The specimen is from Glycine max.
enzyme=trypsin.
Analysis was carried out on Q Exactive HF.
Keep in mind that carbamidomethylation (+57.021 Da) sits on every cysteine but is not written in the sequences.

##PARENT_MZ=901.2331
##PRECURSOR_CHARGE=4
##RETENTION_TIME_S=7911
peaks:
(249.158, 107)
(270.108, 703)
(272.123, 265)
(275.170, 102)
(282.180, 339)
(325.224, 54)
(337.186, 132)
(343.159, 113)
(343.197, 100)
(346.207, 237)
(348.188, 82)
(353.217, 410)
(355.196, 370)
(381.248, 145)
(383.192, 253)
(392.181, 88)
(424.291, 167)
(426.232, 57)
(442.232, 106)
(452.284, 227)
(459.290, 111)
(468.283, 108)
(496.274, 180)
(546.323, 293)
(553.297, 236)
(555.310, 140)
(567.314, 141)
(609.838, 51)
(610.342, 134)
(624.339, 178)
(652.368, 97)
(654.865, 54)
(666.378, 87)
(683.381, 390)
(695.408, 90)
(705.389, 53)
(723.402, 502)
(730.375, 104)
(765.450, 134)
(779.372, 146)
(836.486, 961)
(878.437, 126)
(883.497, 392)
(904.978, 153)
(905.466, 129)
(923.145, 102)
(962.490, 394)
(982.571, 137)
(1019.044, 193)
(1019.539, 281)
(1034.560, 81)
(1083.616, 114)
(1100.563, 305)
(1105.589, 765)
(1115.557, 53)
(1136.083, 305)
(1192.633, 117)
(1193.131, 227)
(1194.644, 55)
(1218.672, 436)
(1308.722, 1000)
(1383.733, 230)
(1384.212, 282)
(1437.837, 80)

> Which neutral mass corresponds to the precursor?
Subtract 1.00728 from the m/z and multiply the result by 4: 3600.903 Da.

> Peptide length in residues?
A total of 35 residues.

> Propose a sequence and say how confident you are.
APIAVGDVIPDGILAYLDEENKPQTVSIHSLAAGK, probability 0.99

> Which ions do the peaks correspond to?
1308.722 [y(13)], 836.486 [b(9)], 1105.589 [b(12)], 270.108 [internal PDG], 723.402 [b(8)], 1218.672 [b(13)], 353.217 [b(4)], 962.490 [y(18)^2], 883.497 [y(9)], 683.381 [y(7)], 282.180 [b(3)], 1136.083 [y(21)^2], 1100.563 [y(20)^2], 546.323 [y(6)], 1019.539 [b(29)^3], 272.123 [internal VGD], 383.192 [internal IPDG], 346.207 [y(4)], 553.297 [internal PIAVGD], 1383.733 [y(26)^2], 452.284 [b(5)], 1193.131 [y(22)^2 13C], 1019.044 [y(19)^2], 496.274 [internal PDGIL], 624.339 [b(7)], 424.291 [a(5)], 904.978 [y(17)^2], 381.248 [internal PIAV], 567.314 [internal PDGILA], 982.571 [y(10)], 1192.633 [y(22)^2], 1083.616 [y(11)], 343.159 [internal AVGD], 459.290 [y(5)], 275.170 [y(3)], 343.197 [internal SLAA], 695.408 [a(8)], 392.181 [internal YLD], 426.232 [internal PQTV], 1194.644 [y(12)-17], 325.224 [a(4)], 654.865 [y(13)^2], 705.389 [b(8)-18]

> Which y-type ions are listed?
y3, y4, y5, y6, y7, y9, y10, y11, y13, y17, y18, y19, y20, y21, y22 and y26.